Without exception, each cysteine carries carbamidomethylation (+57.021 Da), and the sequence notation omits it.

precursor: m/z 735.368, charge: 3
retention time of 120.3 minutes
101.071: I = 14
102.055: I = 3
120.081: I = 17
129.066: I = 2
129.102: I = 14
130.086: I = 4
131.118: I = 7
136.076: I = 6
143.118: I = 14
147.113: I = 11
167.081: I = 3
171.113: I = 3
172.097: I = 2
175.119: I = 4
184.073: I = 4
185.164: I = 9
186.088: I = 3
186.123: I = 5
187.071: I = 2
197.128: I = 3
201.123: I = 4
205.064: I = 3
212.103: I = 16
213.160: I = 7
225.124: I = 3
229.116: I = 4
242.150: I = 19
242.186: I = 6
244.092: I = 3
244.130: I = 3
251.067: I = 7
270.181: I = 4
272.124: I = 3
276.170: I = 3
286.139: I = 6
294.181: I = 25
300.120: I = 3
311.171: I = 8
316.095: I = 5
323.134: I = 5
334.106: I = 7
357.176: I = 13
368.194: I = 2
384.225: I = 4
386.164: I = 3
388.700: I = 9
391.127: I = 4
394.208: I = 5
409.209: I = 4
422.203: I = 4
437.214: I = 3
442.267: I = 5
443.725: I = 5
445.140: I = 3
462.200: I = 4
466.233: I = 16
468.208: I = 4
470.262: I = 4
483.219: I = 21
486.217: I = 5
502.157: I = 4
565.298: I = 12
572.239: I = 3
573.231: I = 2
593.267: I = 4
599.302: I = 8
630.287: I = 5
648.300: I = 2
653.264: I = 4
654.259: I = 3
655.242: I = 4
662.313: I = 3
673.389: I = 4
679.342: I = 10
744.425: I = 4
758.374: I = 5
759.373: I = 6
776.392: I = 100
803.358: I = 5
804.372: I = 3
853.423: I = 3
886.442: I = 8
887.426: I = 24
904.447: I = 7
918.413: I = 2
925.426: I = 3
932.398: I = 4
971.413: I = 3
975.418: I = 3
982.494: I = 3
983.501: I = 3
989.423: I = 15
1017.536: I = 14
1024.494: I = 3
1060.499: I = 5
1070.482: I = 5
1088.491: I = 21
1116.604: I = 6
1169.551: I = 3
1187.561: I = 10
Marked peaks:
- y1 +K, 147.11
- y2 +F, 294.18
- y3 +D, 409.21
- y4 +G, 466.23
- y5 +V, 565.30
- y6 +N, 679.34
- y7 +P, 776.39
- y7 2+, 388.70
- y8 +Q, 904.45
- y9 +L, 1017.54
- y10 +V, 1116.60
- b2 +AG, 129.07
- b3 +L, 242.15
- b4 +D, 357.18
- b5 +L, 470.26
- b6 +E, 599.30
- b8 +GM[+15.9949], 803.36
- b9 +E, 932.40
- b10 +G, 989.42
- b11 +V, 1088.49
- b12 +V, 1187.56
- y1-H2O, 129.10
- y1-NH3, 130.09
- y2-H2O, 276.17
- y6-NH3, 662.31
- y7-NH3, 759.37
- y8-H2O, 886.44
- y8-NH3, 887.43
- y8-H2O 2+, 443.73
- b10-CH4SO, 925.43
- b10-H2O, 971.41
- b11-CH4SO, 1024.49
- b11-H2O, 1070.48
- b12-H2O, 1169.55
- a2, 101.07
- a5, 442.27
- a11, 1060.50
- int(GL-CO), 143.12
- int(GL), 171.11
- int(VL-CO), 185.16
- int(EG), 187.07
- int(LD-CO), 201.12
- int(GM[+15.9949]), 205.06
- int(PN), 212.10
- int(VL), 213.16
- int(LD), 229.12
- int(VGD), 272.12
- int(GLD), 286.14
- int(PNV), 311.17
- int(EGM[+15.9949]-H2O), 316.10
- int(EGM[+15.9949]), 334.11
- int(PNVG), 368.19
- int(NVGD), 386.16
- int(GM[+15.9949]EG), 391.13
- int(PNVGD), 483.22
- int(PNVGDF), 630.29
- immonium E, 102.06
- immonium F, 120.08
Peptide call: AGLDLEGM[+15.9949]EGVVLQPNVGDFK, 0.99
Matched intensity: 78%
Backbone bonds with an ion: 18 of 20
Protein match: Ferredoxin thioredoxin reductase alpha chain domain-containing protein (D9Q98_006055, A0A9D4TX09)
Protein positions: 62-82
Protein's organism: Chlorella vulgaris
Precursor neutral mass: 2203.082 Da

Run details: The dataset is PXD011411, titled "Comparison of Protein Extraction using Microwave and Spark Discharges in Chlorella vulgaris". Species: Chlorella vulgaris. The sample: material: whole cells; treatment: spark discharge; extract: pellet; time: directly processed. Cleaved with trypsin. Mass spectrometer: Q Exactive. Fragmentation method: HCD.